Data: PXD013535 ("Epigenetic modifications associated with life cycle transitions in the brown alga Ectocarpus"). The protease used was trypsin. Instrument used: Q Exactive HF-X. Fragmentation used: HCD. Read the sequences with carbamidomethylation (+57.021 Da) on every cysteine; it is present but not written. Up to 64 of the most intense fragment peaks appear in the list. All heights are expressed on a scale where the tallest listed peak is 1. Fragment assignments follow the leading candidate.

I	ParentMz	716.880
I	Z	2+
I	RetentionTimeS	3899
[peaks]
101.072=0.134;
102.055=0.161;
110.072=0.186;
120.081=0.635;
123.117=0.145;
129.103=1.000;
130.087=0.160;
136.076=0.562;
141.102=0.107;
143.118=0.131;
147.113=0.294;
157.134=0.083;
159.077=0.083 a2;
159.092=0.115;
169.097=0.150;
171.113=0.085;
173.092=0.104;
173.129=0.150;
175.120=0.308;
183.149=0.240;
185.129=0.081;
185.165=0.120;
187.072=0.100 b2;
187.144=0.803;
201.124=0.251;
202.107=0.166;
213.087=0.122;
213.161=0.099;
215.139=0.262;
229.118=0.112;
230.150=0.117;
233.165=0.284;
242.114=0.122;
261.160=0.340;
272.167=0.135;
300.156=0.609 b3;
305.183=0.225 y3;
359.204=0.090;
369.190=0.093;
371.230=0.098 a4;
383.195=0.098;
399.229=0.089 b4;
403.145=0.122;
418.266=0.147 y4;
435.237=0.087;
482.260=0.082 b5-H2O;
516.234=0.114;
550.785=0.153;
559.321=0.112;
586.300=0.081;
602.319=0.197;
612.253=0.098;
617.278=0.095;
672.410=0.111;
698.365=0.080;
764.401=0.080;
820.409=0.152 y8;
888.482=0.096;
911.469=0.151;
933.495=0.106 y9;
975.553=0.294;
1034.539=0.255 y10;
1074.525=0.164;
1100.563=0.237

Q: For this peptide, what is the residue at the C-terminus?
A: Serine (S)

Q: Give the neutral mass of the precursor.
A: Take the m/z, subtract 1.00728, multiply what remains by 2, and you get 1431.745 Da.

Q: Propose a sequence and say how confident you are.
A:
* ADLVTITDADIKAS (almost certain, 99%)